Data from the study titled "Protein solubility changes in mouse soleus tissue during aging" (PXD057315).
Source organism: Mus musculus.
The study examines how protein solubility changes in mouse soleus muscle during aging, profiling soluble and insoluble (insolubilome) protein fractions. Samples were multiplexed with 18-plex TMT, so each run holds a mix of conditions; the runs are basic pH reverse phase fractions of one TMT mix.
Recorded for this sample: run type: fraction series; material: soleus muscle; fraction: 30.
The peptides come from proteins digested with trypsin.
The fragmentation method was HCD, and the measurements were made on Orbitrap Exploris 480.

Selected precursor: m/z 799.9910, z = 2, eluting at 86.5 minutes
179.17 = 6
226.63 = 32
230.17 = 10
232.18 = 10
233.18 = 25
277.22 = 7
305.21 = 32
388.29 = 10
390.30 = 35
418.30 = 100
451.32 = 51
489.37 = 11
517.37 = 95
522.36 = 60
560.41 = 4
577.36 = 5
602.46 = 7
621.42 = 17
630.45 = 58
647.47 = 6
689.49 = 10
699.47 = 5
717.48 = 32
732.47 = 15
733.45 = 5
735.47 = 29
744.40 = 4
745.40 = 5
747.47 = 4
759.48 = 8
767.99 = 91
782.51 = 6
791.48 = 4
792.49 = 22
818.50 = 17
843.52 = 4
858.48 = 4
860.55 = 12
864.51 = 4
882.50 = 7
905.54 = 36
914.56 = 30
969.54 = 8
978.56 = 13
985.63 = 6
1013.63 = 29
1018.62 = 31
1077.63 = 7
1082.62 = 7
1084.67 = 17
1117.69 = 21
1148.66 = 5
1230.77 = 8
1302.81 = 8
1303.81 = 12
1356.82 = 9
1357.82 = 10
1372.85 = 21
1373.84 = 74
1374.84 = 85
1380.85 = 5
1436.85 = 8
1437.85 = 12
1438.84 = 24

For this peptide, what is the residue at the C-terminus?
K, that is, lysine.

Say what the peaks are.
451.32 is y1+ +K[TMTpro], 522.36 is y2+ +A, 621.42 is y3+ +V, 735.47 is y4+ +N, 882.50 is y5+ +M[Oxidation], 969.54 is y6+ +S, 1082.62 is y7+ +L, 418.30 is b1+ +[TMTpro]-L, 517.37 is b2+ +V, 630.45 is b3+ +L, 717.48 is b4+ +S, 864.51 is b5+ +M[Oxidation], 978.56 is b6+ +N, 1077.63 is b7+ +V, 1148.66 is b8+ +A, 818.50 is y5-CH4SO+, 905.54 is y6-CH4SO+, 1018.62 is y7-CH4SO+, 1117.69 is y8-CH4SO+, 699.47 is b4-H2O+, 914.56 is b6-CH4SO+, 1013.63 is b7-CH4SO+, 1084.67 is b8-CH4SO+, 390.30 is a1+, 489.37 is a2+, 602.46 is a3+, 689.49 is a4+, 767.99 is parent-CH4SO++, 791.48 is parent-NH3++, 305.21 is intact tag

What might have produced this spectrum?
[TMTpro]-LVLSM[Oxidation]NVAK[TMTpro]
Certainty: 99%

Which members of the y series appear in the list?
y1, y2, y3, y4, y5, y6 and y7.

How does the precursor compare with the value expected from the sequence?
Compared with the calculated m/z (799.9934), the error amounts to -3.0 ppm.

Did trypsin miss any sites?
Missed sites: 0.